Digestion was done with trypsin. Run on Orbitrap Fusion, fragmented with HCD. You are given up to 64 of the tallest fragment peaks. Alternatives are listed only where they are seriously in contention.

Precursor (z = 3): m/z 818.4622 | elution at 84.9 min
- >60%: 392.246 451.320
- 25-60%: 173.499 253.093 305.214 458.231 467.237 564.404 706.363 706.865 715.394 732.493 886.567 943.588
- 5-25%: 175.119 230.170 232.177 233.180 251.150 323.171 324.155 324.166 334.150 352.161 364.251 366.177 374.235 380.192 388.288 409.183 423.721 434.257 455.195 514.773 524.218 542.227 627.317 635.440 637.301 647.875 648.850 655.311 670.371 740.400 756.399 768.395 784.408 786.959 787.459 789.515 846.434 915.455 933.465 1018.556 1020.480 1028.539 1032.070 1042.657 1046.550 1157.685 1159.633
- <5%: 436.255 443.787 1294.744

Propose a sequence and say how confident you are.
{"(tmtpro)-SPPEMSLLHDVGPGPAIK(tmtpro)": "99%"}

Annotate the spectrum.
451.320 y_1 | 392.246 b_1 | 706.865 b_10(2+) iso1 | 706.363 b_10(2+) | 943.588 y_7 | 886.567 y_6 | 253.093 internal-HD | 564.404 y_2 | 732.493 y_4 | 715.394 b_4 | 305.214 tag ion | 1046.550 b_7 | 1159.633 b_8 | 933.465 b_6 | 915.455 b_6-H2O | 789.515 y_5 | 366.177 internal-LHD | 846.434 b_5 | 648.850 b_9(2+) | 323.171 internal-PGPA | 784.408 b_12(2+) | 655.311 internal-PPEMSL | 1042.657 y_8 | 409.183 internal-HDVG | 635.440 y_3 | 352.161 internal-HDV | 364.251 a_1 | 455.195 internal-PPEM | 542.227 internal-PPEMS | 1028.539 b_7-H2O | 1018.556 a_7 | 1157.685 y_9 | 647.875 y_10(2+) | 251.150 internal-LH | 324.155 internal-PPE | 1294.744 y_10 | 443.787 y_6(2+) | 436.255 internal-PGPAI

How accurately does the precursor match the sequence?
Calculation gives m/z 818.4621, hence an error of +0.1 ppm.

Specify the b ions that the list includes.
b1, b4, b5, b6, b7, b8, b9, b10 and b12.